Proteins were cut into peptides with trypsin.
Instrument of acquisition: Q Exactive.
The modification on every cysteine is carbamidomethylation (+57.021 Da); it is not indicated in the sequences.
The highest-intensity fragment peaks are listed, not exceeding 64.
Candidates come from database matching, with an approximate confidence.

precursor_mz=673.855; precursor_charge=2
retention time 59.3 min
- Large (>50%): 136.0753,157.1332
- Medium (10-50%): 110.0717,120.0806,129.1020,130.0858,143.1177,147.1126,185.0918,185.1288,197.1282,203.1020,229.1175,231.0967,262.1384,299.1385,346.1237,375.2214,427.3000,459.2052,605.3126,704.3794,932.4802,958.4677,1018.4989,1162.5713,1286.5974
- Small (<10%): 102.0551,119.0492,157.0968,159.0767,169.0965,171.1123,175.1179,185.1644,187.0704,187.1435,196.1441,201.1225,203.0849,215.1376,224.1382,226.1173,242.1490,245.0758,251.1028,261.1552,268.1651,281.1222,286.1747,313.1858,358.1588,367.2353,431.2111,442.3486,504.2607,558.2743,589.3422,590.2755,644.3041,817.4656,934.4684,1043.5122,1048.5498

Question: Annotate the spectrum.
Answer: 147.1126 y1, 262.1384 y2, 375.2214 y3, 504.2607 y4, 605.3126 y5, 704.3794 y6, 817.4656 y7, 932.4802 y8, 1162.5713 y10, 185.1288 b2, 286.1747 b3, 129.1020 y1-18, 130.0858 y1-17, 1043.5122 y9-18, 268.1651 b3-18, 157.1332 a2, 346.1237 TED internal, 358.1588 EDI internal, 459.2052 ITED internal, 102.0551 Imm-E

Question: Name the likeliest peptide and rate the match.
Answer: AITEDIVTELDK
Est. probability: 99%

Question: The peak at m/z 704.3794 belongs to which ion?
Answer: The ion y6 gives the peak at m/z 704.3794; it corresponds to the last 6 residues (VTELDK), charge 1+.

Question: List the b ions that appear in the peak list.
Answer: b2 and b3.

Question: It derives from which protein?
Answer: Chromosome partition protein Smc (smc, A0AA87NPP6, Treponema medium), residues 418 to 429; number of other genes with the same peptide: 1.